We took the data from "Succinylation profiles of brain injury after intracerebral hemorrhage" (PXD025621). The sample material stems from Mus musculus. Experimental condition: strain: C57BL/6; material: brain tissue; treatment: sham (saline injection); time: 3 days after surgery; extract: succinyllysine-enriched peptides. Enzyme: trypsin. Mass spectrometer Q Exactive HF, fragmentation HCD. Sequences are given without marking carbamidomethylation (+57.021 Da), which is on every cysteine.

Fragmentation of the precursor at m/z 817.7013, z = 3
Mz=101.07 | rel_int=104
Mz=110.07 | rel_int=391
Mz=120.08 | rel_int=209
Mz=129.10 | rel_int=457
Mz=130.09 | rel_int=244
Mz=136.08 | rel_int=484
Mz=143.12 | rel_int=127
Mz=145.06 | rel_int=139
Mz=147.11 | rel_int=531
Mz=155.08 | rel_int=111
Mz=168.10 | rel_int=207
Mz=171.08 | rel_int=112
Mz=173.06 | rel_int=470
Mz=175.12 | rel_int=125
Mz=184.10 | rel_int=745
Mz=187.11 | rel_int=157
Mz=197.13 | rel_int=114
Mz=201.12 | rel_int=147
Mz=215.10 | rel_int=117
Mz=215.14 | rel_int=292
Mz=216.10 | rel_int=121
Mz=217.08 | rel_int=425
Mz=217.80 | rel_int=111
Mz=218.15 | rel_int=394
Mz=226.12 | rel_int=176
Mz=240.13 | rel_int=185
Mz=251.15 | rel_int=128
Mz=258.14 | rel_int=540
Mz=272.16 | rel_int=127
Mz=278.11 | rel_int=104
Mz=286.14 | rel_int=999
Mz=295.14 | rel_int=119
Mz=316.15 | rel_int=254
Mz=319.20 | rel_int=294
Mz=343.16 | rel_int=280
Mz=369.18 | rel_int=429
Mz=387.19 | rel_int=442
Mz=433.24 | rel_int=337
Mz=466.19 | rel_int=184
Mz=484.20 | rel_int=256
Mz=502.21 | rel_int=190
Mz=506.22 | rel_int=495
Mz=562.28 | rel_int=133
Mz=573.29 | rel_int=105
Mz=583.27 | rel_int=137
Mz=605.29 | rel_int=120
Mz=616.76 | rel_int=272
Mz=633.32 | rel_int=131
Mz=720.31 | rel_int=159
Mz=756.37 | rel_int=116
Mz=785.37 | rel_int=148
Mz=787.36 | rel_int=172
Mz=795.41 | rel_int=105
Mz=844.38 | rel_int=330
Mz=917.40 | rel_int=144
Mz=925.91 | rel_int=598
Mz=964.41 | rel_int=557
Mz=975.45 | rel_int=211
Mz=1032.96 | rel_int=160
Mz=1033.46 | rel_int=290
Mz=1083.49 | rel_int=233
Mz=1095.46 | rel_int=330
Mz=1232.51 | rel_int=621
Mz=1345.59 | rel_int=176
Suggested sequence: DGLTDVYNK[+100.0160]IHMGNCAENTAK (prob. 0.99)
Modifications: succinylation on K9
Elemental formula: C101H159N29O38S2
Error: -0.9 ppm
Fragment matches:
* 147.11 = y1
* 218.15 = y2
* 319.20 = y3
* 433.24 = y4
* 562.28 = y5
* 633.32 = y6
* 964.41 = y9
* 1095.46 = y10
* 1232.51 = y11
* 616.76 = y11++
* 1345.59 = y12
* 787.36 = y13++
* 844.38 = y14++
* 925.91 = y15++
* 975.45 = y16++
* 1032.96 = y17++
* 1083.49 = y18++
* 173.06 = b2
* 286.14 = b3
* 387.19 = b4
* 502.21 = b5
* 129.10 = y1-H2O
* 130.09 = y1-NH3
* 201.12 = y2-NH3
* 917.40 = y15-NH3++
* 369.18 = b4-H2O
* 484.20 = b5-H2O
* 583.27 = b6-H2O
* 145.06 = a2
* 258.14 = a3
* 187.11 = internal DV-CO
* 197.13 = internal LT-H2O
* 215.10 = internal DV
* 215.14 = internal LT
* 216.10 = internal NT
* 217.08 = internal TD
* 251.15 = internal IH
* 272.16 = internal GLT
* 278.11 = internal YN
* 316.15 = internal TDV
* 343.16 = internal NK[+100.0160]
* 506.22 = internal YNK[+100.0160]
* 605.29 = internal VYNK[+100.0160]
* 110.07 = immonium H
* 136.08 = immonium Y
* 1033.46 = y17++ isotope